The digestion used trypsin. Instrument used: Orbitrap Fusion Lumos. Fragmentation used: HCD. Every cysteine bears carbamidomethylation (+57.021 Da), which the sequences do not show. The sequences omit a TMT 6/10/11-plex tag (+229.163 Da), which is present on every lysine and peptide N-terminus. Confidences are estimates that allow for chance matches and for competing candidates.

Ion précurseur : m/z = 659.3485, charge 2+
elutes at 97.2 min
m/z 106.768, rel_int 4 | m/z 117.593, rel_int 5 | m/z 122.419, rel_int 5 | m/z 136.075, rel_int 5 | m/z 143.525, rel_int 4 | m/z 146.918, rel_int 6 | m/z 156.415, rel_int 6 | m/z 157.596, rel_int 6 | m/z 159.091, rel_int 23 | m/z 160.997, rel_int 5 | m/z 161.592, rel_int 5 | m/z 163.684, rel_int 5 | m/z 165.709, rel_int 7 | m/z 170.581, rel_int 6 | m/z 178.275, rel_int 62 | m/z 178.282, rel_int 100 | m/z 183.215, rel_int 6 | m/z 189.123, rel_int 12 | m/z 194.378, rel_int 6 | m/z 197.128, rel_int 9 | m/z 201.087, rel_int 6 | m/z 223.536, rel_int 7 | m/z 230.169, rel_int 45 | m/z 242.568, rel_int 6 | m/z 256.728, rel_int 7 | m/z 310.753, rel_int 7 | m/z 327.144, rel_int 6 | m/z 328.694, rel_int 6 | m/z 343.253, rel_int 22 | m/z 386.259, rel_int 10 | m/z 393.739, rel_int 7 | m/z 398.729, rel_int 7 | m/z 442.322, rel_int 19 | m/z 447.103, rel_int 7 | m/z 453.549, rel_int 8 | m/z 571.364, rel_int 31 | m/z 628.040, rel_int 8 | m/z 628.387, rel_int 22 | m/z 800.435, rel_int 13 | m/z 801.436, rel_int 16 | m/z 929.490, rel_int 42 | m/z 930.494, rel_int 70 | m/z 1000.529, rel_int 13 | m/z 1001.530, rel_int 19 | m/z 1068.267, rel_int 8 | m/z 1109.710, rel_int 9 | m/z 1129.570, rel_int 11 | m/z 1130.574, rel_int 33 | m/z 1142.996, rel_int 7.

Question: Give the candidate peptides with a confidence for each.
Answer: IVEGWDAEIG (99%)

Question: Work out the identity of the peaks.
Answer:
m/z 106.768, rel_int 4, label ? | m/z 117.593, rel_int 5, label ? | m/z 122.419, rel_int 5, label ? | m/z 136.075, rel_int 5, label ? | m/z 143.525, rel_int 4, label ? | m/z 146.918, rel_int 6, label ? | m/z 156.415, rel_int 6, label ? | m/z 157.596, rel_int 6, label ? | m/z 159.091, rel_int 23, label immonium W | m/z 160.997, rel_int 5, label ? | m/z 161.592, rel_int 5, label ? | m/z 163.684, rel_int 5, label ? | m/z 165.709, rel_int 7, label ? | m/z 170.581, rel_int 6, label ? | m/z 178.275, rel_int 62, label ? | m/z 178.282, rel_int 100, label ? | m/z 183.215, rel_int 6, label ? | m/z 189.123, rel_int 12, label y2 | m/z 194.378, rel_int 6, label ? | m/z 197.128, rel_int 9, label ? | m/z 201.087, rel_int 6, label ? | m/z 223.536, rel_int 7, label ? | m/z 230.169, rel_int 45, label intact tag | m/z 242.568, rel_int 6, label ? | m/z 256.728, rel_int 7, label ? | m/z 310.753, rel_int 7, label ? | m/z 327.144, rel_int 6, label ? | m/z 328.694, rel_int 6, label ? | m/z 343.253, rel_int 22, label b1 | m/z 386.259, rel_int 10, label ? | m/z 393.739, rel_int 7, label ? | m/z 398.729, rel_int 7, label ? | m/z 442.322, rel_int 19, label b2 | m/z 447.103, rel_int 7, label ? | m/z 453.549, rel_int 8, label ? | m/z 571.364, rel_int 31, label b3 | m/z 628.040, rel_int 8, label ? | m/z 628.387, rel_int 22, label b4 | m/z 800.435, rel_int 13, label ? | m/z 801.436, rel_int 16, label ? | m/z 929.490, rel_int 42, label b6 | m/z 930.494, rel_int 70, label ? | m/z 1000.529, rel_int 13, label b7 | m/z 1001.530, rel_int 19, label ? | m/z 1068.267, rel_int 8, label ? | m/z 1109.710, rel_int 9, label ? | m/z 1129.570, rel_int 11, label b8 | m/z 1130.574, rel_int 33, label ? | m/z 1142.996, rel_int 7, label ?.

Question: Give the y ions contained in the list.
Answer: y2.